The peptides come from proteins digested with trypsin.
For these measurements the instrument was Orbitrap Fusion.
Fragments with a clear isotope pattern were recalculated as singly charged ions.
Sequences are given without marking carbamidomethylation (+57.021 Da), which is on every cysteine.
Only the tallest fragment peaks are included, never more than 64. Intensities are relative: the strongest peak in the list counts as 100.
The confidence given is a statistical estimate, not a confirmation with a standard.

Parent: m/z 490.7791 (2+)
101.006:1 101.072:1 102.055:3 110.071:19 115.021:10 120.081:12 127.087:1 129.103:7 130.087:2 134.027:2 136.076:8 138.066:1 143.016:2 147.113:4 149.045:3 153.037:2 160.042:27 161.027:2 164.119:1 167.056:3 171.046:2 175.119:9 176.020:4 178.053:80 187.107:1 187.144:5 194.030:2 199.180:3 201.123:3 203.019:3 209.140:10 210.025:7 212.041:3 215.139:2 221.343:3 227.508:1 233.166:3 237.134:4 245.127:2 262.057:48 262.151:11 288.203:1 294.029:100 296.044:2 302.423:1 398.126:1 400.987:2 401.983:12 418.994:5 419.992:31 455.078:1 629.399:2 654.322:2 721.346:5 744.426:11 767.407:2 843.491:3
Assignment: HVDEVLLR
How sure: 90%
Not ruled out: none
Modified residues: none; Calculated mass: 979.5451 Da; Matched intensity: 12%; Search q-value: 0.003; Order not shown by the fragments: E4-L6
Marked peaks:
102.055  immonium E
110.071  immonium H
175.119  y1
209.140  a2
237.134  b2
288.203  y2
629.399  y5
744.426  y6
843.491  y7